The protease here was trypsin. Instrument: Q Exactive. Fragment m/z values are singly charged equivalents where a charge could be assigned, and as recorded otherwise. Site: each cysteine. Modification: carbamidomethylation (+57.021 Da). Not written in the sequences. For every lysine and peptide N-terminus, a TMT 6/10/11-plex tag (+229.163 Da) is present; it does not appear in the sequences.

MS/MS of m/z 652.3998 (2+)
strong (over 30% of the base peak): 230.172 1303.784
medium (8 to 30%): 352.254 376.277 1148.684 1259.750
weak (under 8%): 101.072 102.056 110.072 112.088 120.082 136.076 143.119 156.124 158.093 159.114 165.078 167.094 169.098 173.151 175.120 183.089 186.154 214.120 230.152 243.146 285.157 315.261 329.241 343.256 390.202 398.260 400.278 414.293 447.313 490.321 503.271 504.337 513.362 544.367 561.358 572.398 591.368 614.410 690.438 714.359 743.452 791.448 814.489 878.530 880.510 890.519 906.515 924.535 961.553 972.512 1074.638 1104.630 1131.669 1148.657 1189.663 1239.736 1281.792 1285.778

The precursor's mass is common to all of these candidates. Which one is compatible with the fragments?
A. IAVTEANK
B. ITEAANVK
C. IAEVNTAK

It's A: IAVTEANK. b and y ions matched in the spectrum: 12 for A, 3 for B and 6 for C.

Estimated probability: 0.99
Identified fragments:
102.056	imm(E)
230.172	cleaved tag
315.261	a1
343.256	b1
376.277	y1
414.293	b2
490.321	y2
513.362	b3
561.358	y3
614.410	b4
743.452	b5
791.448	y5
814.489	b6
890.519	y6
961.553	y7